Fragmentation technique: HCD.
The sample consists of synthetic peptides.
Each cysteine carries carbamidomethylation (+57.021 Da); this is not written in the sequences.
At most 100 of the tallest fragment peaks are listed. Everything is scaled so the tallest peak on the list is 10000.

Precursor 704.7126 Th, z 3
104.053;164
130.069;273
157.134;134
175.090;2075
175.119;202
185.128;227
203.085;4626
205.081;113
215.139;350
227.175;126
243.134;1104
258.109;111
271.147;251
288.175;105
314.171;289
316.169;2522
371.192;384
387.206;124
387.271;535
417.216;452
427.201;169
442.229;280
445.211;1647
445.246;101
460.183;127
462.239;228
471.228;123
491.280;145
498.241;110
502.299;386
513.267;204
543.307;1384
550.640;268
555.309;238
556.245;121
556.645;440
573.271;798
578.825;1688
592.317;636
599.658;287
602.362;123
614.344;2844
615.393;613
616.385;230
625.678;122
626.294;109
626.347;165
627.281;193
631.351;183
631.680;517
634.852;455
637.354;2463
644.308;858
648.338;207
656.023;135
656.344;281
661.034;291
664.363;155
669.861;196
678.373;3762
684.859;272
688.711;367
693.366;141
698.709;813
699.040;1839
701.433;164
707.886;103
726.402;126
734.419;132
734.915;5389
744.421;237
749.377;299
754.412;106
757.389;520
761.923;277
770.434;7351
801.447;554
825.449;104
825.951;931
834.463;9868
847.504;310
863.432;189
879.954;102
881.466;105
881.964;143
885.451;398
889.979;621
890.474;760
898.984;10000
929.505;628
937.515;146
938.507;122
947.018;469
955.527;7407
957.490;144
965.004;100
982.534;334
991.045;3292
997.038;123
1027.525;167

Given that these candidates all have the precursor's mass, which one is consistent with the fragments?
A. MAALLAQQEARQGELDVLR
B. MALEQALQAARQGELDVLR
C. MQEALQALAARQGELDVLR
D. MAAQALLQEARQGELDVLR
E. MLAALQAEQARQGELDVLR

Choice B (MALEQALQAARQGELDVLR). b and y ions matched to peaks: 19 for A, 29 for B, 21 for C, 18 for D and 19 for E.

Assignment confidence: firm, 99%
Peak annotations: 104.053 [imm M], 157.134 [int AL-CO], 175.090 [a2], 175.119 [y1], 185.128 [int AL], 203.085 [b2], 215.139 [int LE-CO], 243.134 [int LE], 258.109 [int EQ], 288.175 [a3], 314.171 [int ALE], 316.169 [b3], 371.192 [int LEQ], 387.271 [y3], 417.216 [a4], 427.201 [b4-H2O], 442.229 [int ALEQ], 445.211 [b4], 471.228 [int RQGE], 502.299 [y4], 543.307 [y9 2+], 556.245 [b5-NH3], 573.271 [b5], 578.825 [y10 2+], 592.317 [b11 2+], 599.658 [y16 3+], 614.344 [y11 2+], 626.294 [b6-H2O], 627.281 [b6-NH3], 637.354 [y17 3+], 644.308 [b6], 656.344 [b12 2+], 661.034 [y18 3+], 669.861 [y12-NH3 2+], 678.373 [y12 2+], 684.859 [b13 2+], 698.709 [parent-H2O 3+], 699.040 [parent-NH3 3+], 734.915 [y13 2+], 744.421 [y6], 749.377 [b14 2+], 757.389 [b7], 761.923 [y14-NH3 2+], 770.434 [y14 2+], 801.447 [y7], 825.951 [y15-NH3 2+], 834.463 [y15 2+], 863.432 [b16 2+], 885.451 [b8], 889.979 [y16-H2O 2+], 890.474 [y16-NH3 2+], 898.984 [y16 2+], 929.505 [y8], 947.018 [y17-NH3 2+], 955.527 [y17 2+], 982.534 [y18-NH3 2+], 991.045 [y18 2+], 1027.525 [b10]